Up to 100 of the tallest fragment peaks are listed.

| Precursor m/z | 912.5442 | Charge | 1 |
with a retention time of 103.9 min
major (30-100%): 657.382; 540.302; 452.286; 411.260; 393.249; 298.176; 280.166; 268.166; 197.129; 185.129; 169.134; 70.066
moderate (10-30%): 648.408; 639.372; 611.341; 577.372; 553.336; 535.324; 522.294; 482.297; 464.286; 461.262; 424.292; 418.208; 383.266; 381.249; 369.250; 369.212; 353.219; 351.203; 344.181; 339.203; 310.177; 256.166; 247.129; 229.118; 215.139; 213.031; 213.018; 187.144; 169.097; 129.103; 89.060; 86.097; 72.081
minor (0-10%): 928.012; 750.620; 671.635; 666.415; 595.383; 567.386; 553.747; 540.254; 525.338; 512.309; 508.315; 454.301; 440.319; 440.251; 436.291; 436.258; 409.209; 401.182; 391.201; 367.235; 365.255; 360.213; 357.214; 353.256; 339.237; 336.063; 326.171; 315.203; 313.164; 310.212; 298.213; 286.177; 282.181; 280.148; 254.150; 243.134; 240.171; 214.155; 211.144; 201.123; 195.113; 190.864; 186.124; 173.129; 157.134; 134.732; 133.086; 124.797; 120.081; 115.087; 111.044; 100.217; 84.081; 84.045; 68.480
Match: ALAPVTIEV
Estimated probability: 99%
Not ruled out: none
PTMs: none
Formula: C42H73N9O13
Mass error: +4.5 ppm
Matched intensity: 54%
Bonds covered: 6 of 8
Protein match: Protocadherin-16 (DCHS1, Q96JQ0)
Residues: 2688-2696
Residues whose order the peaks leave open: A1-L2, E8-V9
Peak identities:
internal PVT-18	280.17
internal PVT	298.18
y6	657.38
internal PVTI	411.26
internal PVTIE	540.30
P immonium	70.07
internal APV	268.17
b5	452.29
b2	185.13
L/I immonium	86.10
y2-18	229.12
V immonium	72.08
internal LAPV	381.25
b3	256.17
y2	247.13
b6	553.34
b6-18	535.32
internal TIE	344.18
internal APVT	369.21
b4	353.22
b7-18	648.41
a5	424.29
y4	461.26
y6-18	639.37
b7	666.42
internal LAP	282.18
a2	157.13
a6	525.34
E-18 immonium	84.05
internal TIE-18	326.17
y3	360.21

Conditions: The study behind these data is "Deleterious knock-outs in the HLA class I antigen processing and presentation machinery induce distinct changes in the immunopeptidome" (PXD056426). Origin (species): Homo sapiens. The sample: strain: HAP1; material: cultured cells; extract: HLA class I immunopeptides (W6/32 immunoprecipitation). Enzyme: none (no digestion step). For these measurements the instrument was Q Exactive HF and fragmentation was done by HCD.